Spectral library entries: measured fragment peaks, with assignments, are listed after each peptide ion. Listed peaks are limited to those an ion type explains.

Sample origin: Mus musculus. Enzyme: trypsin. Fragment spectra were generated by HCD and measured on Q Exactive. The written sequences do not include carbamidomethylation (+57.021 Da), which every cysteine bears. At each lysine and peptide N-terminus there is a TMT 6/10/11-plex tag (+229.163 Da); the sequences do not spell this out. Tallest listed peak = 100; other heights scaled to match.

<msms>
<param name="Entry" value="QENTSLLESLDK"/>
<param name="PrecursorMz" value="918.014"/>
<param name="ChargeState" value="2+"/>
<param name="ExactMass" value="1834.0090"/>
<mz>230.1706 376.2763 358.2293 487.2725 691.4193 601.3141 330.2341 902.4811 789.3958 491.3041 1015.5652 702.3640 459.2750 820.4639 1460.7562 933.5435 1144.6025 1459.7628 604.3867 909.5031 1133.6609 874.4832 885.4661 884.4676 771.3851 674.3659</mz>
<int>100 89 29 22 18 16 16 13 13 12 9 8 8 8 7 7 7 6 6 5 5 5 5 4 4 4</int>
<ion>"cleaved tag" "y1" "b1" "b2" "y4" "b3" "a1" "b6" "b5" "y2" "b7" "b4" "a2" "y5" "y11-NH3" "y6" "b8" "b11" "y3" "prec-NH3²⁺" "y8" "a6" "b6-H2O M+1" "b6-H2O" "b5-H2O" "a4"</ion>
</msms>
Assignment confidence: confident

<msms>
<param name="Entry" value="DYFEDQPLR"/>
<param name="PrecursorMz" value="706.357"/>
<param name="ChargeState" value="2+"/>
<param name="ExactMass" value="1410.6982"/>
<mz>175.1190 183.1493 230.1702 345.1968 513.3145 899.3996 211.1441 495.3041 496.2830 508.2606 655.3285 368.2284 158.0927 120.0810 784.3697 480.2630 385.2558 136.0757 112.0873 1067.5137 288.2026</mz>
<int>100 87 84 67 61 60 58 43 35 34 29 23 21 21 20 18 16 16 15 13 13</int>
<ion>"y1" "int. PL-CO" "cleaved tag" "b1" "y4" "b5" "int. PL" "y4-H2O" "y4-NH3" "b2" "b3" "y3-NH3" "y1-NH3" "Imm-F" "b4" "a2" "y3" "Imm-Y" "Imm-R-NH3" "y8" "y2"</ion>
</msms>
Assignment confidence: confident

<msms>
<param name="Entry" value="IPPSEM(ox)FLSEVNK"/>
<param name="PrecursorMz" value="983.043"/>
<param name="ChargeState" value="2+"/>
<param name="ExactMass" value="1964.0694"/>
<mz>230.1705 315.2598 343.2547 780.4214 805.4631 779.9201 490.3195 376.2761 589.3878 411.1879 1559.8364 918.5461 1558.8354 718.4299 1065.6138 812.4211 282.1451 811.9209 1148.6536 951.0469 314.1349 1364.7283 120.0811 473.2929</mz>
<int>100 32 27 12 12 12 11 9 9 6 6 5 5 5 4 4 3 3 3 2 2 2 2 2</int>
<ion>"cleaved tag" "a1" "b1" "y12-CH4SO²⁺ M+1" "y5" "y12-CH4SO²⁺" "y2" "y1" "y3" "int. PPSE" "y12-CH4SO M+1" "y6" "y12-CH4SO" "y4" "y7" "y12²⁺ M+1" "int. PPS" "y12²⁺" "y8-CH4SO" "prec-CH4SO²⁺" "int. PSE" "y10-CH4SO" "Imm-F" "y2-NH3"</ion>
</msms>
Assignment confidence: confident

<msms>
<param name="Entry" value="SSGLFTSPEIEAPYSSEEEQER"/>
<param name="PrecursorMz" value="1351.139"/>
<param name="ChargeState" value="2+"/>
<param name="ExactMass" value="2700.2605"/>
<mz>461.2563 574.3393 230.1704 546.3453 175.1190 404.2347 721.4077 317.2034 909.4891 693.4129 289.2071 822.4549 1253.5181 432.2193 690.3051 227.1032 891.4786 804.4407 1135.5836 993.4120 433.2601 158.0926 120.0809</mz>
<int>100 96 84 65 44 40 39 31 24 23 23 22 18 11 10 9 8 8 6 6 6 6 5</int>
<ion>"b3" "b4" "cleaved tag" "a4" "y1" "b2" "b5" "b1" "b7" "a5" "a1" "b6" "y10" "y3" "y5" "int. PE" "b7-H2O" "b6-H2O" "b9" "y8" "a3" "y1-NH3" "Imm-F"</ion>
</msms>
Assignment confidence: confident

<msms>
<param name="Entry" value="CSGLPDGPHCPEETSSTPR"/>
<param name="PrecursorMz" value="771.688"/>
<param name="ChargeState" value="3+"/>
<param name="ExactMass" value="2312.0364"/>
<mz>647.3391 1003.4708 859.4185 916.4407 534.2551 110.0718 619.3445 230.1705 1163.5009 270.1094 235.1192 390.2010 207.1242 292.1407 575.7809 213.0874 255.1458 777.3747 477.2319 362.2055 298.0974 272.1718 567.2766 175.1192 227.1027 356.1458 566.7750 452.1723</mz>
<int>100 85 61 48 47 43 38 29 22 21 21 19 19 16 16 15 13 13 12 11 10 10 10 9 8 8 8 8</int>
<ion>"b4" "y9" "b6" "b7" "b3" "Imm-H" "a4" "cleaved tag" "y10" "int. PDG" "int. PH" "b1" "int. PH-CO" "int. GPH" "b9²⁺" "int. PD" "y2-NH3" "y7" "b2" "a1" "int. HC" "y2" "b9-H2O²⁺ M+1" "y1" "int. PE" "int. PEE" "b9-H2O²⁺" "int. GPHC"</ion>
</msms>
Assignment confidence: confident

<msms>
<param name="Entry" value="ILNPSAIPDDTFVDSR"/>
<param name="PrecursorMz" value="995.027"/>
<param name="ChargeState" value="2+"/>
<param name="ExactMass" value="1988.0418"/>
<mz>230.1701 262.1508 343.2541 315.2592 570.3810 456.3382 724.3619 825.5028 175.1189 839.3885 158.0924 938.5870 542.3865 1051.4685 328.1137 245.1244 754.4657 1419.6718 797.5079 120.0810 428.3435 256.1289 112.0872 807.4938 238.1185 244.1402 377.1782 360.1511 249.1231 576.2296</mz>
<int>100 81 58 36 32 30 19 14 14 11 9 8 8 8 8 7 6 6 5 5 5 3 3 3 3 3 3 3 3 2</int>
<ion>"cleaved tag" "y2" "b1" "a1" "b3" "b2" "y6" "b6" "y1" "y7" "y1-NH3" "b7" "a3" "y9" "int. PDD" "y2-NH3" "b5" "y13" "a6" "Imm-F" "a2" "int. PSA" "Imm-R-NH3" "b6-H2O" "int. PSA-H2O" "y2-H2O" "y3" "y3-NH3" "int. TF" "int. PDDTF"</ion>
</msms>
Assignment confidence: confident